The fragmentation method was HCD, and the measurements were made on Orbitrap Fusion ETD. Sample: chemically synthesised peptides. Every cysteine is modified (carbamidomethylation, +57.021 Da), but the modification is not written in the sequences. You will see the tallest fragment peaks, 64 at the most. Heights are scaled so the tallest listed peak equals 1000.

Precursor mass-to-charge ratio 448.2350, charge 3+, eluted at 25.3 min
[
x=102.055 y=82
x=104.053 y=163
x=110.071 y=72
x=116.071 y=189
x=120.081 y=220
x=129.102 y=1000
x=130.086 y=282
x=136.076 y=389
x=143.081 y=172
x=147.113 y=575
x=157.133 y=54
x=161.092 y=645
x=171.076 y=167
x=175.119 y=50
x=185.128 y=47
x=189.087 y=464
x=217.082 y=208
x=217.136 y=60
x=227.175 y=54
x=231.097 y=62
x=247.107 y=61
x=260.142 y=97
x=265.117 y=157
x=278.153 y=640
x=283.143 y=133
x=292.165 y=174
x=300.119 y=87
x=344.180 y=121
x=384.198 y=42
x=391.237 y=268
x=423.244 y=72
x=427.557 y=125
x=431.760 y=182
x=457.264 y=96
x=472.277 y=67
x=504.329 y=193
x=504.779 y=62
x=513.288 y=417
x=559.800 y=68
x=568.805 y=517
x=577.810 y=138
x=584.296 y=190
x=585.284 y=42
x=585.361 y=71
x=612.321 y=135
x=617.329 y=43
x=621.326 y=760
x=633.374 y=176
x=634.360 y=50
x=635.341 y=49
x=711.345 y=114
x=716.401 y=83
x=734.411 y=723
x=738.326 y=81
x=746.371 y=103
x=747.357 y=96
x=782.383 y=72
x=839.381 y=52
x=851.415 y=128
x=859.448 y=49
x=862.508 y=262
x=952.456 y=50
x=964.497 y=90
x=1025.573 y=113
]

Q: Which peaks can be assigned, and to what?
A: Imm-E = 102.06; Imm-M = 104.05; y1-H2O = 129.10; y1-NH3 = 130.09; Imm-Y = 136.08; y1 = 147.11; a2 = 161.09; b2-H2O = 171.08; b2 = 189.09; SE internal = 217.08; II internal = 227.18; TE internal = 231.10; y2-H2O = 260.14; y2 = 278.15; YK internal = 292.17; b3-H2O = 300.12; TEI internal = 344.18; y3 = 391.24; y7-NH3 2+ = 423.24; y7 2+ = 431.76; TEII internal = 457.26; KTEI internal = 472.28; y8-NH3 2+ = 504.78; y8 2+ = 513.29; y9-H2O 2+ = 568.81; y9 2+ = 577.81; y10-H2O 2+ = 612.32; y10 2+ = 621.33; y6-H2O = 716.40; y6 = 734.41; b7 = 839.38; y7 = 862.51; b8 = 952.46; y8 = 1025.57

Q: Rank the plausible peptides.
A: TSEYKTEIIMK (0.99)